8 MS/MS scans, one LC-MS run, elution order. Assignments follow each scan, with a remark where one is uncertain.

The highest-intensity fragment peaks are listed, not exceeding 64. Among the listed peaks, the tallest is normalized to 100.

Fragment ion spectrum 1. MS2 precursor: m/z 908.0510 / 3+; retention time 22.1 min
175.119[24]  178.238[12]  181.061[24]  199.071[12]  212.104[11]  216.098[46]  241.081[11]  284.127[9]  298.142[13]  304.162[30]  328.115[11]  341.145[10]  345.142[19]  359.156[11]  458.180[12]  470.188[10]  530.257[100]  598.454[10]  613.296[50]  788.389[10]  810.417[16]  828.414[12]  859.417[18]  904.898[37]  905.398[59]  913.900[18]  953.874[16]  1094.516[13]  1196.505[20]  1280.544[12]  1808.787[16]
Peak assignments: 175.119: y1 +R; 304.162: y2 +E; 530.257: y4 +PE; 216.098: b2 +SQ; 345.142: b3 +E; 613.296: y5-H3PO4; 828.414: y7-H3PO4; 1094.516: y9-H3PO4; 1808.787: y15-H3PO4; 904.898: y15-H3PO4²⁺; 199.071: b2-NH3; 328.115: b3-NH3; 298.142: int(PAE); 359.156: int(EGTA); 905.398: y15-H3PO4²⁺ isotope
Candidate peptides:
1. SQEGTAEIPAEC(+57.02)QEEHSKT(+79.97)PEER - fairly high, 85%
2. another sequence or form - very low, 15%

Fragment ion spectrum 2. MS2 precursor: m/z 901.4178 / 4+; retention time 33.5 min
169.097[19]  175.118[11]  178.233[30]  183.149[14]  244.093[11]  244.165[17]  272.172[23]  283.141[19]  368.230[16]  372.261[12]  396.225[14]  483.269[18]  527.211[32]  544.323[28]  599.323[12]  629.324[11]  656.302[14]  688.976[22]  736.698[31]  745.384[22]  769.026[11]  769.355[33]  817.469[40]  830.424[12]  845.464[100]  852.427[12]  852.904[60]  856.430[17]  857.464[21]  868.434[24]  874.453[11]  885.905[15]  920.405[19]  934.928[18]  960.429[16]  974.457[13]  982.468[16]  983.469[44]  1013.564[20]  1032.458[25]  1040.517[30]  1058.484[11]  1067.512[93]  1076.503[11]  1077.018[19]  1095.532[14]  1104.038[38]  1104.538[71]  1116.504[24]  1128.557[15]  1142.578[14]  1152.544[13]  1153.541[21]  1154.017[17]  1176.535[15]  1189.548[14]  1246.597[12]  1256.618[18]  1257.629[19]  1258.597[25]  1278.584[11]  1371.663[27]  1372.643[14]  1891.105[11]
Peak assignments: 175.118: y1 +R; 544.323: y5; 1032.458: y19²⁺; 1116.504: y21²⁺ +PA; 483.269: b5; 845.464: b9; 1013.564: b11 +PA; 1128.557: b12 +D; 1256.618: b14 +GA; 1371.663: b15 +D; 868.434: b19²⁺; 856.430: y9-H3PO4; 934.928: y18-H3PO4²⁺; 983.469: y19-H3PO4²⁺; 1067.512: y21-H3PO4²⁺; 1258.597: b26-H2O²⁺; 817.469: a9; 244.093: int(ADG); 527.211: int(PADGAD); 1257.629: b14 isotope
Candidate peptides:
1. ASAPRPPPAPADGADPAPVEESEARPDGEGS(+79.97)PSKGR - medium, 80%
2. ASAPRPPPAPADGADPAPVEES(+79.97)EARPDGEGSPSKGR - very low, 10%
Same sequence; the site is what is uncertain.

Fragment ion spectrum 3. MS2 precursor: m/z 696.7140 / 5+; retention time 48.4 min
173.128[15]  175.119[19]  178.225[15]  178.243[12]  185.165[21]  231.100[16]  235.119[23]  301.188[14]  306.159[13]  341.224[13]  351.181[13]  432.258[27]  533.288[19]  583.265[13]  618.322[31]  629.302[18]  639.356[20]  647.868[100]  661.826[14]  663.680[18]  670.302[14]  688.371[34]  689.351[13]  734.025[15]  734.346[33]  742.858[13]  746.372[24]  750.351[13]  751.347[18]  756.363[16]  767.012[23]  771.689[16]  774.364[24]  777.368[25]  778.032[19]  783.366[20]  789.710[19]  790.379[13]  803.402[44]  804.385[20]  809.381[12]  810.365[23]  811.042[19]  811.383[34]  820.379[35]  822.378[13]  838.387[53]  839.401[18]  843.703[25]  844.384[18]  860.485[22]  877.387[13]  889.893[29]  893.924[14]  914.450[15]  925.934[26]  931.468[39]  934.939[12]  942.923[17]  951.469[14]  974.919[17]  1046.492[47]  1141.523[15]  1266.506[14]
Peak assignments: 175.119: y1 +R; 432.258: y4 +GLS; 618.322: y6 +GE; 689.351: y7 +A; 746.372: y8 +G; 803.402: y9 +G; 931.468: y10 +Q; 1046.492: y11 +D; 774.364: y15²⁺; 974.919: y18²⁺ +PHS(+79.97); 767.012: y22³⁺; 843.703: y24³⁺ +TE; 306.159: b3 +APH; 751.347: b7; 838.387: b8 +S; 951.469: b9 +L; 925.934: y18-H3PO4²⁺; 942.923: y18-CH4SO²⁺; 820.379: b8-H2O; 351.181: int(AAAH)
Candidate peptides:
1. APHWTSASLTEAAAHPHS(+79.97)PEM(+15.99)KDQGGAGEGLSR - fairly high, 95%

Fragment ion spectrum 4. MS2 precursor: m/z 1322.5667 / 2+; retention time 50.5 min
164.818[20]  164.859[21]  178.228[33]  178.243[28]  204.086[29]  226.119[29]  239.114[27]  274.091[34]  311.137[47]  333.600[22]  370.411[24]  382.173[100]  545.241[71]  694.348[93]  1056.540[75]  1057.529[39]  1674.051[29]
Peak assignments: 694.348: y7; 1056.540: y10 +PQH; 311.137: b3 +(-17.03)-QQA; 382.173: b4 +A; 545.241: b5 +Y; 226.119: int(PQ)
Candidate peptides:
1. (-17.03)-QQAAYYAQTS(+79.97)PQGMPQHPPAPQGQ - low, 50%
2. (-17.03)-QQAAYYAQT(+79.97)SPQGMPQHPPAPQGQ - very low, 5%
3. another sequence or form - low, 45%
Same sequence; the site is what is uncertain.

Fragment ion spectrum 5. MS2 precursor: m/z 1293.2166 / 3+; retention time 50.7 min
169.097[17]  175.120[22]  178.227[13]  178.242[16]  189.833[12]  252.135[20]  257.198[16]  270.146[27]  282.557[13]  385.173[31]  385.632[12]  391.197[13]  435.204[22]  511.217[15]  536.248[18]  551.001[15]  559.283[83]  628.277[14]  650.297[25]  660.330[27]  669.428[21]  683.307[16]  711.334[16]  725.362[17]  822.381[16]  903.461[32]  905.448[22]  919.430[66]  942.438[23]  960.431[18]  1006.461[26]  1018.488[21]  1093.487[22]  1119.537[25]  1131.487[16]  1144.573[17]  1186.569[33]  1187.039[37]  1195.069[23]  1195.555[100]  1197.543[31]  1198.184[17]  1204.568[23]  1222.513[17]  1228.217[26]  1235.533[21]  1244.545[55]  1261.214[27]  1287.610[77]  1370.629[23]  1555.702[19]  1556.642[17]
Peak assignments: 175.120: y1 +R; 391.197: y3 +TD; 559.283: y5 +PA; 660.330: y6 +T; 903.461: y9 +GSV; 1018.488: y10 +D; 1119.537: y11 +T; 1287.610: y13 +PA; 960.431: b11; 683.307: b8-H2O; 942.438: b11-H2O; 252.135: int(ATP-H2O); 270.146: int(ATP); 385.173: int(PATD)
Candidate peptides:
1. SATPATDGSATPATDGSVT(+79.97)PATDGSIT(+79.97)PATDGSVTPATDR - very low, 20%
2. SATPATDGSATPATDGS(+79.97)VTPATDGSIT(+79.97)PATDGSVTPATDR - very low, 10%
3. SAT(+79.97)PATDGSATPATDGSVTPATDGSIT(+79.97)PATDGSVTPATDR - very low, 5%
4. SATPATDGSATPATDGSVT(+79.97)PATDGS(+79.97)ITPATDGSVTPATDR - very low, 5%
5. another sequence or form - low, 60%
Same sequence; the site is what is uncertain.

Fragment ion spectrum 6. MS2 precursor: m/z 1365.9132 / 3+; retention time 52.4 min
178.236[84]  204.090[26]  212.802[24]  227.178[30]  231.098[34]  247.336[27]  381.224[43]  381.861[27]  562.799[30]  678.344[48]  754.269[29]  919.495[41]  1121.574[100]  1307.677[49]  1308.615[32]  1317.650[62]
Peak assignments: 678.344: y6; 919.495: y8 +QL; 1121.574: y10 +TT; 1307.677: y12 +SV; 231.098: b2 +TE
Candidate peptides:
1. TESVS(+79.97)EASTRPEGESDPEGADSSC(+57.02)NESVTTQLSSVETR - very low, 10%
2. TESVSEASTRPEGES(+79.97)DPEGADSSC(+57.02)NESVTTQLSSVETR - very low, 10%
3. TESVSEAS(+79.97)TRPEGESDPEGADSSC(+57.02)NESVTTQLSSVETR - very low, 10%
4. TES(+79.97)VSEASTRPEGESDPEGADSSC(+57.02)NESVTTQLSSVETR - very low, 10%
5. another sequence or form - low, 60%
Same sequence; the site is what is uncertain.

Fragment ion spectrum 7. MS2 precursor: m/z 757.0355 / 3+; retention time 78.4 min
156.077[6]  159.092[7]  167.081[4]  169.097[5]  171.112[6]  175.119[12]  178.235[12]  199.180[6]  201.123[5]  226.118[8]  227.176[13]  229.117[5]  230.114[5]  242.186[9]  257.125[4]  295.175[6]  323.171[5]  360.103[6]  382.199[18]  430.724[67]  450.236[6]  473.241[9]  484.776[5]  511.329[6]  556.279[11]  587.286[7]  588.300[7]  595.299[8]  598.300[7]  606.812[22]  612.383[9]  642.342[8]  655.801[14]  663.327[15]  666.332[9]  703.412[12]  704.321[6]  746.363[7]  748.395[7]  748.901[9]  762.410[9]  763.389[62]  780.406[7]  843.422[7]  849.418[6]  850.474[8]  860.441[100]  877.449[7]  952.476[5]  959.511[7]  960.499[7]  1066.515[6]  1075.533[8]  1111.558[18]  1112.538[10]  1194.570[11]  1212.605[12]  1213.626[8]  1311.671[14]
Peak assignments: 175.119: y1 +R; 595.299: y4 +SFW; 666.332: y5 +A; 763.389: y6 +P; 382.199: y6²⁺; 860.441: y7 +P; 430.724: y7²⁺; 959.511: y8 +V; 242.186: b2 +KL; 1066.515: b9; 655.801: b11²⁺ +ED; 746.363: y6-NH3; 843.422: y7-NH3; 484.776: b9-H3PO4²⁺; 1212.605: b11-H3PO4; 606.812: b11-H3PO4²⁺; 1311.671: b12-H3PO4; 169.097: int(PA); 201.123: int(LD-CO); 229.117: int(LD); 360.103: int(DED); 159.092: W immonium
Candidate peptides:
1. KLS(+79.97)TKEALDEDVPPASFWR - low, 55%
2. KLST(+79.97)KEALDEDVPPASFWR - very low, 35%
Same sequence; the site is what is uncertain.

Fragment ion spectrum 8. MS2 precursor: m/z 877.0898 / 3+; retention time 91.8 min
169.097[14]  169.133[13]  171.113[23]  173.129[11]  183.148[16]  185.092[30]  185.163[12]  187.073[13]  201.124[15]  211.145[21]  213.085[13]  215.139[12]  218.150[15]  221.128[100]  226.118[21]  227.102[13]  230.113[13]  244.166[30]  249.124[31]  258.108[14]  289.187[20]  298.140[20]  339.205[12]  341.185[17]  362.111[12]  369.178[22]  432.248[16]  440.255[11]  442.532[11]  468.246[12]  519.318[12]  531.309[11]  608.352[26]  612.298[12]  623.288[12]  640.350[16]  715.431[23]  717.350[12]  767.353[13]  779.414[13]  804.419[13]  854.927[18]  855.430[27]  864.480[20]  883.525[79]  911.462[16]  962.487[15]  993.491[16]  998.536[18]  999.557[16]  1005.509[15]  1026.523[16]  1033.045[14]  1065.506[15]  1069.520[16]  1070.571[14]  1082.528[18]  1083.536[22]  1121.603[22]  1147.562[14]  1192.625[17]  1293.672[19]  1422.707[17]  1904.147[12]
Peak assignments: 244.166: y2 +PK; 432.248: y4 +TS; 715.431: y7 +GLL; 883.525: y9 +PA; 998.536: y10 +D; 171.113: b2 +AV; 369.178: b4-H3PO4; 468.246: b5-H3PO4
Candidate peptides:
1. AVS(+79.97)EVSINRSLDS(+79.97)LDPAGLLTSPK - very low, 25%
2. AVS(+79.97)EVSINRS(+79.97)LDSLDPAGLLTSPK - very low, 20%
3. AVS(+79.97)EVS(+79.97)INRSLDSLDPAGLLTSPK - very low, 20%
4. AVSEVS(+79.97)INRSLDS(+79.97)LDPAGLLTSPK - very low, 5%
5. another sequence or form - very low, 30%
Same sequence; the site is what is uncertain.

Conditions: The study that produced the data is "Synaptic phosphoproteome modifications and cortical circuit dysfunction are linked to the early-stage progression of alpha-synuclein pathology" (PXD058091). This sample is of Mus musculus origin. Conditions of this sample: strain: C57; material: sensorimotor cortex homogenate; treatment: monomeric alpha-synuclein (control); time: 3 months post-injection; extract: phosphopeptide enrichment (PolyMAC). Proteolytic enzyme: trypsin. MS instrument: Orbitrap Fusion Lumos | fragmentation: HCD.